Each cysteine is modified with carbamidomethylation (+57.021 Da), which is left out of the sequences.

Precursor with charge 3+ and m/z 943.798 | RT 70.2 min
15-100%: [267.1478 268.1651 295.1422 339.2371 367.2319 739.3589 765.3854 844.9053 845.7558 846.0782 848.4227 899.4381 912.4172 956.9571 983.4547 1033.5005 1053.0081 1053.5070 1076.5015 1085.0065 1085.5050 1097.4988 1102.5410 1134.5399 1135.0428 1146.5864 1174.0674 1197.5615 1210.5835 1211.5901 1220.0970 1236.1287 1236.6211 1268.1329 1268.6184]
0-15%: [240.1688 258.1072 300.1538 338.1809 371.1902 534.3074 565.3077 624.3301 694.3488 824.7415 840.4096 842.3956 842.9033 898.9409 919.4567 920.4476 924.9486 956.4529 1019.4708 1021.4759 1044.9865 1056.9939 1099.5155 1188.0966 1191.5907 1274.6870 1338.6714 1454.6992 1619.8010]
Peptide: FFPGLVGAEDLTEDKLNAM(+15.99)AENIYR - 0.99
Modified residues: oxidation on M19; Theoretical neutral mass: 2828.3691 Da; Matched intensity: 65%
Peak identities: 338.1809 -> y2, 565.3077 -> y4, 694.3488 -> y5, 765.3854 -> y6, 912.4172 -> y7, 983.4547 -> y8, 1097.4988 -> y9, 1210.5835 -> y10, 1338.6714 -> y11, 842.3956 -> y14++, 898.9409 -> y15++, 956.4529 -> y16++, 1085.0065 -> y19++, 1134.5399 -> y20++, 1268.1329 -> y23++, 295.1422 -> b2, 1033.5005 -> b10, 1146.5864 -> b11, 1619.8010 -> b15, 848.4227 -> y7-CH4SO, 919.4567 -> y8-CH4SO, 1274.6870 -> y11-CH4SO, 1053.0081 -> y19-CH4SO++, 1076.5015 -> y19-NH3++, 1102.5410 -> y20-CH4SO++, 267.1478 -> a2, 258.1072 -> int. GAE, 268.1651 -> int. PGL, 367.2319 -> int. PGLV, 842.9033 -> y14++ iso1, 899.4381 -> y15++ iso1, 956.9571 -> y16++ iso1, 1053.5070 -> y19-CH4SO++ iso1, 1085.5050 -> y19++ iso1, 1135.0428 -> y20++ iso1, 1211.5901 -> y10 iso1

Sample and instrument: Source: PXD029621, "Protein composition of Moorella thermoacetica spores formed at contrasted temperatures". This sample is of Moorella thermoacetica ATCC 39073 origin. Sample conditions: strain: ATCC 39073; material: spores; treatment: sporulation at 55 °C; medium: meat liver agar; extract: total spore protein extract. Digestion enzyme: trypsin. Fragmentation by HCD; spectra measured on Exactive Plus.